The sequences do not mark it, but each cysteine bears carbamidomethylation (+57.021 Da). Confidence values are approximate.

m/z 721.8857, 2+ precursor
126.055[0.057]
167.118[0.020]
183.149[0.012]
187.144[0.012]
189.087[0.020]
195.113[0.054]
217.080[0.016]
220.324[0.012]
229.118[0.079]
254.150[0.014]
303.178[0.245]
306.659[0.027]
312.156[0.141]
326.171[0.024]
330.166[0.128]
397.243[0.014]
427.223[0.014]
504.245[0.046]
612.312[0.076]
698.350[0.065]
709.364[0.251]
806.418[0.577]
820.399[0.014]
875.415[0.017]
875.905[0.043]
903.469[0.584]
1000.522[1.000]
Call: LDTLPPPPPPDQR (prob. 0.99)
PTMs: none; Elemental formula: C65H103N17O20; Precursor mass error: +0.2 ppm; Explained intensity: 91%; Cleavages seen: 8 of 12; Source protein: Microtubule-associated protein 1A-like (LOC113508695, A0A7E5X2Y6); Position in protein: 121-133; Protein's organism: Trichoplusia ni; Observed mass: 1441.757 Da
Annotated peaks:
126.055[0.057] (none)
167.118[0.020] (internal PP-28)
183.149[0.012] (none)
187.144[0.012] (none)
189.087[0.020] (internal DT-28)
195.113[0.054] (internal PP)
217.080[0.016] (internal DT)
220.324[0.012] (none)
229.118[0.079] (b2)
254.150[0.014] (none)
303.178[0.245] (y2)
306.659[0.027] (none)
312.156[0.141] (b3-18)
326.171[0.024] (none)
330.166[0.128] (b3)
397.243[0.014] (none)
427.223[0.014] (none)
504.245[0.046] (internal PPPPD)
612.312[0.076] (y5)
698.350[0.065] (none)
709.364[0.251] (y6)
806.418[0.577] (y7)
820.399[0.014] (none)
875.415[0.017] (none)
875.905[0.043] (none)
903.469[0.584] (y8)
1000.522[1.000] (y9)

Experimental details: The study covers Spodoptera frugiperda and Trichoplusia ni. Sample details: strain: High Five; material: cells; extract: tryptic peptides, high pH reversed-phase prefractionated; method: MaxQuant Andromeda peak list, HCD FTMS. The sample was digested using trypsin. Processing: isotope clusters collapsed and converted to charge 1; other peaks left as measured.